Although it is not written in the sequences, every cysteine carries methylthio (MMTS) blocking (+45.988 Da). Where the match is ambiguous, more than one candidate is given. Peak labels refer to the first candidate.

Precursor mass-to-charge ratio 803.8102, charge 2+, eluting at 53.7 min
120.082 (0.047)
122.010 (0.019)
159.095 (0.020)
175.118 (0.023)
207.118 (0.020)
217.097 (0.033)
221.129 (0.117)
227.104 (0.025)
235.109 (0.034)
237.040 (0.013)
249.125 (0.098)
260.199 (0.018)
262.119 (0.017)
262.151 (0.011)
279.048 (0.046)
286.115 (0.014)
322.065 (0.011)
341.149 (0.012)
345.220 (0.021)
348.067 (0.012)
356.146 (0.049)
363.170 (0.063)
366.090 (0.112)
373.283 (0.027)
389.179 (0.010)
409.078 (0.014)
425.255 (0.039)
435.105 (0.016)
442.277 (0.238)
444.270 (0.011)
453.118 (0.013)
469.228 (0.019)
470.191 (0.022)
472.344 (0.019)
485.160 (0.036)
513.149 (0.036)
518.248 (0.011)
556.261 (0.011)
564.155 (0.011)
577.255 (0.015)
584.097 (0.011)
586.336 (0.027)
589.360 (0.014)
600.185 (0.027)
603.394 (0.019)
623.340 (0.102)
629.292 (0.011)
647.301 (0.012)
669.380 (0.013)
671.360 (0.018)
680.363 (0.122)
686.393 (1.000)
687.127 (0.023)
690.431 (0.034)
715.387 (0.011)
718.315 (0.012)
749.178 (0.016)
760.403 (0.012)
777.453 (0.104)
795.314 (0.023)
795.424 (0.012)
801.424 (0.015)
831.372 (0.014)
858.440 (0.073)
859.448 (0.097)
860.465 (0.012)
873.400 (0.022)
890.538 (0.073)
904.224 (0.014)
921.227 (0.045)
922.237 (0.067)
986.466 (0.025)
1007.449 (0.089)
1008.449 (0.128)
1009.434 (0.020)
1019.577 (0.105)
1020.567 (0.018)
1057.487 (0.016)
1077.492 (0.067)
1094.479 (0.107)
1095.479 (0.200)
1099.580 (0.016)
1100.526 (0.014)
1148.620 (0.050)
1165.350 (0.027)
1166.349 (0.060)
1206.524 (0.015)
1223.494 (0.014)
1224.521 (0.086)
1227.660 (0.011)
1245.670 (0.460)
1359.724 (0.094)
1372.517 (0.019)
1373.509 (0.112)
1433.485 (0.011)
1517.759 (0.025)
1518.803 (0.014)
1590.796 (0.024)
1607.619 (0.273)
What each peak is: 120.082 = imm(F), 175.118 = y1, 207.118 = a2, 217.097 = b2-18, 235.109 = b2, 345.220 = y3, 366.090 = b3-18, 425.255 = y4-17, 442.277 = y4, 453.118 = internal SCES, 485.160 = a4, 513.149 = b4, 600.185 = b5, 669.380 = y6-17, 686.393 = y6, 749.178 = b6, 795.314 = parent-17^2, 801.424 = y7, 858.440 = y8, 921.227 = b8, 1007.449 = y9, 1094.479 = y10, 1165.350 = b10, 1372.517 = y12
Plausible peptides:
1) FSCESCGDPFPGIR (confidence 0.99)
Modified residues: only the fixed ones
Precursor error: -1.6 ppm
Backbone bonds with an ion: 9 of 13
Species: Trypanosoma brucei
Order not shown by the fragments: F1-S2, C3-E4, P9-F10, G12-I13

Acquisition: Material from Trypanosoma brucei was analysed. The study examines how PIH proteins, acting as cytoplasmic assembly factors, contribute to outer dynein arm assembly in Trypanosoma brucei. Proximity labelling (BioID) of four PIH proteins was performed, and cytosolic outer dynein arm complexes were pulled down via YFP-tagged intermediate chain IC1 from wild-type and PIH1D1 RNAi-depleted cells (72 h induction) to identify interactors. Experimental condition: genotype: PIH1D1 RNAi knockdown. Proteolytic enzyme: trypsin. Acquired on TripleTOF 5600.